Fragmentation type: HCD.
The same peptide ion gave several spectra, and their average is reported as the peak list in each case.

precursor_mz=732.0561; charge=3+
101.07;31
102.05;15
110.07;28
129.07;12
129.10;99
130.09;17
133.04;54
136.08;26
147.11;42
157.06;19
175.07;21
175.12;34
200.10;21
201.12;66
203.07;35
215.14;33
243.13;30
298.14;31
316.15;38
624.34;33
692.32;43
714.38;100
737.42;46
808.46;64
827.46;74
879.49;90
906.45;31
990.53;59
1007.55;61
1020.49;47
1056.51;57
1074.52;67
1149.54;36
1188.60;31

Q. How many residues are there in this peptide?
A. 19 residues.

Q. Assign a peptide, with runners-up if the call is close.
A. VRLESELC[+57.0215]SLQAALEGYKK
Estimated confidence: firm

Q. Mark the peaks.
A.
y1: 147.11
y5: 624.34
y6: 737.42
y7: 808.46
y8: 879.49
y9: 1007.55
b6: 714.38
b7: 827.46
b9: 1074.52
y1-H2O: 129.10
y1-NH3: 130.09
y9-NH3: 990.53
b9-H2O: 1056.51
internal QA: 200.10
internal SL: 201.12
internal LE-CO: 215.14
internal LE: 243.13
imm. Q: 101.07
imm. E: 102.05
imm. C(cam): 133.04
imm. Y: 136.08

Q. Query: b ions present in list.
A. b6, b7 and b9.

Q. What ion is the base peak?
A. m/z 714.38 is assigned as b6, that is, the first 6 residues (VRLESE), charge 1+.

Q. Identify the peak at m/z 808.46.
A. For m/z 808.46, the assignment is y7: the last 7 residues (ALEGYKK), charge 1+.

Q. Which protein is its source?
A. Keratin, type II cuticular Hb2 (KRT82, Q9NSB4), residues 188 to 206.